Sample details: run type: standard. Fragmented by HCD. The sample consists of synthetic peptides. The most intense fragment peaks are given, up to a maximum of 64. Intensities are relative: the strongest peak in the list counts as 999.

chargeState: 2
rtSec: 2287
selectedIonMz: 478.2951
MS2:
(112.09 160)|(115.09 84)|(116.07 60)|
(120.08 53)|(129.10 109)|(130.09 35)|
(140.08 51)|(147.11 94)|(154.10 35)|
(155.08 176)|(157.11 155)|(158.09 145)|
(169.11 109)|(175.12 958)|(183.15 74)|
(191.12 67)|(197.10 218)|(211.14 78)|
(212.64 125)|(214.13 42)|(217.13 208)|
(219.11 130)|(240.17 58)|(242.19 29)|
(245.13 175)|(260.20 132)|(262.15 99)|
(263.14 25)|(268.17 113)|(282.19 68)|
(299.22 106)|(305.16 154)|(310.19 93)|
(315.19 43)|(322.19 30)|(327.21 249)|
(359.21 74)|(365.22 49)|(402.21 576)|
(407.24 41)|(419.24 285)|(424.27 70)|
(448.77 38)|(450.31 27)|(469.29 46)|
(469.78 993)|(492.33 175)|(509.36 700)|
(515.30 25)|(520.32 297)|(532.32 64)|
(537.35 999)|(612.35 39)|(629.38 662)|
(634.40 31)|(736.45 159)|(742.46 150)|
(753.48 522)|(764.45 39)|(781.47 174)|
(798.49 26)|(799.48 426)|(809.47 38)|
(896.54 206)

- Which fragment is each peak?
  175.12: y1, 322.19: y2, 419.24: y3, 532.32: y4, 629.38: y5, 315.19: y5 2+, 742.46: y6, 799.48: y7, 214.13: b2, 327.21: b3, 424.27: b4, 212.64: b4 2+, 537.35: b5, 634.40: b6, 781.47: b7, 157.11: y1-H2O, 158.09: y1-NH3, 305.16: y2-NH3, 402.21: y3-NH3, 515.30: y4-NH3, 612.35: y5-NH3, 197.10: b2-NH3, 310.19: b3-NH3, 407.24: b4-NH3, 520.32: b5-NH3, 764.45: b7-NH3, 299.22: a3, 509.36: a5, 753.48: a7, 469.29: precursor-H2O 2+, 469.78: precursor-NH3 2+, 183.15: LP-CO internal, 211.14: LP internal, 217.13: PF-CO internal, 245.13: PF internal, 268.17: GLP internal, 112.09: imm(R-NH3), 120.08: imm(F)

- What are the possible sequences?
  {"RGLPLPFR": "firm"}

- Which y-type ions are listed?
  y1, y2, y3, y4, y5, y6 and y7.

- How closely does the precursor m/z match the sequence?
  Theoretical m/z 478.2954; mass error -0.7 ppm.

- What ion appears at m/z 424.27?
  The ion observed at m/z 424.27 is b4. It represents the first 4 residues (RGLP), charge 1+.